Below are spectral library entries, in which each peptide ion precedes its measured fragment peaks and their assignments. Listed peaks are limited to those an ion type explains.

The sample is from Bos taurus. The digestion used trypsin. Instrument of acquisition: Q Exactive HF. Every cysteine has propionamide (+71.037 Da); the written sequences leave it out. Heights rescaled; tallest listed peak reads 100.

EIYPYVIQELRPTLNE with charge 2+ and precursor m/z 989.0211
(136.075 m/z, 51) <imm Y>
(215.139 m/z, 52) <a_2>
(225.123 m/z, 11) <b_2-H2O>
(233.127 m/z, 36) <internal YP-CO>
(243.134 m/z, 40) <b_2>
(245.074 m/z, 7) <y_2-NH3>
(261.123 m/z, 59) <internal YP>
(262.101 m/z, 8) <y_2>
(360.192 m/z, 57) <internal PYV>
(424.184 m/z, 26) <internal YPY>
(473.276 m/z, 8) <internal PYVI>
(523.254 m/z, 7) <internal YPYV>
(573.286 m/z, 33) <y_5>
(729.387 m/z, 32) <y_6>
(730.372 m/z, 12) <internal PYVIQE>
(765.392 m/z, 7) <b_6>
(777.915 m/z, 10) <y_13-NH3^2>
(786.424 m/z, 17) <y_13^2>
(842.469 m/z, 28) <y_7>
(867.954 m/z, 14) <y_14^2>
(971.520 m/z, 27) <y_8>
(1082.547 m/z, 20) <y_9-NH3>
(1099.579 m/z, 55) <y_9>
(1212.661 m/z, 100) <y_10>
(1311.735 m/z, 29) <y_11>
(1404.754 m/z, 18) <b_11>
(1474.769 m/z, 11) <y_12>
(1571.839 m/z, 73) <y_13>
(1734.884 m/z, 9) <y_14>
P(correct): 99%

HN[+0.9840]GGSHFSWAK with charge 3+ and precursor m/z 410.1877
(110.071 m/z, 100) <imm H>
(120.081 m/z, 21) <imm F>
(129.102 m/z, 36) <y_1-H2O>
(130.087 m/z, 27) <y_1-NH3>
(147.113 m/z, 30) <y_1>
(159.091 m/z, 17) <imm W>
(200.140 m/z, 14) <y_2-H2O>
(201.123 m/z, 93) <y_2-NH3>
(218.150 m/z, 12) <y_2>
(253.093 m/z, 10) <b_2>
(282.119 m/z, 26) <a_3>
(296.116 m/z, 16) <b_6^2>
(369.651 m/z, 7) <b_7^2>
(388.197 m/z, 6) <y_6^2>
(404.518 m/z, 4) <parent-NH3^3>
(413.167 m/z, 16) <b_8^2>
(436.158 m/z, 7) <b_5-H2O>
(454.166 m/z, 12) <b_5>
(488.736 m/z, 8) <y_9^2>
(491.262 m/z, 14) <y_4>
(591.221 m/z, 4) <b_6>
(638.325 m/z, 15) <y_5>
P(correct): 99%

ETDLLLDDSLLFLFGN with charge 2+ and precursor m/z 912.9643
(133.060 m/z, 100) <y_1>
(173.056 m/z, 39) <y_2-NH3>
(190.083 m/z, 63) <y_2>
(205.098 m/z, 21) <internal FG>
(233.165 m/z, 53) <internal LF-CO>
(261.159 m/z, 59) <internal LF>
(320.122 m/z, 23) <y_3-NH3>
(328.113 m/z, 19) <b_3-H2O>
(337.152 m/z, 96) <y_3>
(441.197 m/z, 43) <b_4-H2O>
(450.234 m/z, 17) <y_4>
(459.210 m/z, 28) <b_4>
(554.279 m/z, 35) <b_5-H2O>
(572.292 m/z, 30) <b_5>
(597.303 m/z, 28) <y_5>
(685.375 m/z, 20) <b_6>
(1097.547 m/z, 27) <b_10-H2O>
P(correct): 99%

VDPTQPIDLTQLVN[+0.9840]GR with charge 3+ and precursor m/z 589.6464
(175.119 m/z, 45) <y_1>
(183.149 m/z, 42) <internal PI-CO>
(187.108 m/z, 32) <a_2>
(211.143 m/z, 13) <internal PI>
(215.104 m/z, 19) <b_2>
(229.120 m/z, 19) <internal ID>
(230.113 m/z, 23) <internal TQ>
(232.140 m/z, 100) <y_2>
(309.155 m/z, 35) <internal PTQ-H2O>
(312.155 m/z, 22) <b_3>
(326.171 m/z, 30) <internal PID>
(327.168 m/z, 42) <internal PTQ>
(347.168 m/z, 37) <y_3>
(446.236 m/z, 75) <y_4>
(523.250 m/z, 17) <b_5-H2O>
(541.261 m/z, 32) <b_5>
(559.319 m/z, 84) <y_5>
(613.840 m/z, 25) <y_11^2>
(652.330 m/z, 25) <internal PTQPID>
(687.378 m/z, 43) <y_6>
(788.425 m/z, 28) <y_7>
(1016.529 m/z, 56) <y_9>
(1226.667 m/z, 17) <y_11>
P(correct): 99%